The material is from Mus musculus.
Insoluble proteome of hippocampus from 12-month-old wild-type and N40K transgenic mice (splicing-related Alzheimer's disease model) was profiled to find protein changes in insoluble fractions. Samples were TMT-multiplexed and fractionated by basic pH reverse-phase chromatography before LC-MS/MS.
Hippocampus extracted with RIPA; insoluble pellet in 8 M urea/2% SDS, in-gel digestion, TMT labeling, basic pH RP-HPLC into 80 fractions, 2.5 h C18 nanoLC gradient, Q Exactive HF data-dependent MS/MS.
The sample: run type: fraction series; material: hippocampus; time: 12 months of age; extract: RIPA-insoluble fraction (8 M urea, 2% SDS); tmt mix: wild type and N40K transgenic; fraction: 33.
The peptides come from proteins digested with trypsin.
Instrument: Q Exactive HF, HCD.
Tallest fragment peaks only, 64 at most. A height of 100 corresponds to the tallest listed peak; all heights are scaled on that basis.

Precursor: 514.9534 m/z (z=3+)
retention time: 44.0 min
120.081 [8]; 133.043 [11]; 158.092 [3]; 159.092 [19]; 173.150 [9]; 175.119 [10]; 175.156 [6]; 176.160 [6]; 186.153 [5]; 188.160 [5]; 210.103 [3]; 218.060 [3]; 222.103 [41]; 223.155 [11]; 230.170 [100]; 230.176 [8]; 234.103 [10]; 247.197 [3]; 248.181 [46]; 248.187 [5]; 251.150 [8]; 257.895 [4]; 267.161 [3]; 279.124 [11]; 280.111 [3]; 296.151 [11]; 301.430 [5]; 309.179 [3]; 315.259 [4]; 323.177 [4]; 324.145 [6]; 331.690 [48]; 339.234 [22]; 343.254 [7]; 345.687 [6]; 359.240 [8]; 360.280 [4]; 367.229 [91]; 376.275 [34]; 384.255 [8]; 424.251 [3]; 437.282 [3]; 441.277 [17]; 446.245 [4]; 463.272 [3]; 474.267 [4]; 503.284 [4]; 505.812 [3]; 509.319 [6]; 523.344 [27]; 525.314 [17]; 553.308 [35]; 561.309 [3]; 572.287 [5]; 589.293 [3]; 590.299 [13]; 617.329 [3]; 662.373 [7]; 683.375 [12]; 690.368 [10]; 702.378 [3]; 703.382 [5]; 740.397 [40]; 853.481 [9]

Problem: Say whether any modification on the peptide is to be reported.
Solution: Modified: yes (a TMT 6/10/11-plex tag on the N-terminus, carbamidomethylation on C6 and a TMT 6/10/11-plex tag on K8).

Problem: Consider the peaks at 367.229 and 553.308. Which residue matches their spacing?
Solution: The two peaks differ by 186.079; this matches tryptophan (W), residue mass 186.079.

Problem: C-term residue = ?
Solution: Lysine, i.e. K.

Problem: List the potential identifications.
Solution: [TMT6plex]-HWHLGC[Carbamidomethyl]FK[TMT6plex]
Match confidence: 0.99

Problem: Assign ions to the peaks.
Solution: 120.081 = imm. F, 133.043 = imm. C(cam), 159.092 = imm. W, 230.170 = cleaved tag, 339.234 = a1, 345.687 = b3++, 367.229 = b1, 376.275 = y1, 523.344 = y2, 525.314 = a2, 553.308 = b2, 662.373 = a3, 683.375 = y3, 690.368 = b3, 740.397 = y4, 853.481 = y5

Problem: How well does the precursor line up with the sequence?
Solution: By calculation the m/z is 514.9516, which means an error of +3.4 ppm.

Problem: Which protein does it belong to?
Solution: Actin-binding LIM protein 2 (Ablim2, Q8BL65), residues 172 to 179.

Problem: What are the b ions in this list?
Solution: b1, b2 and b3.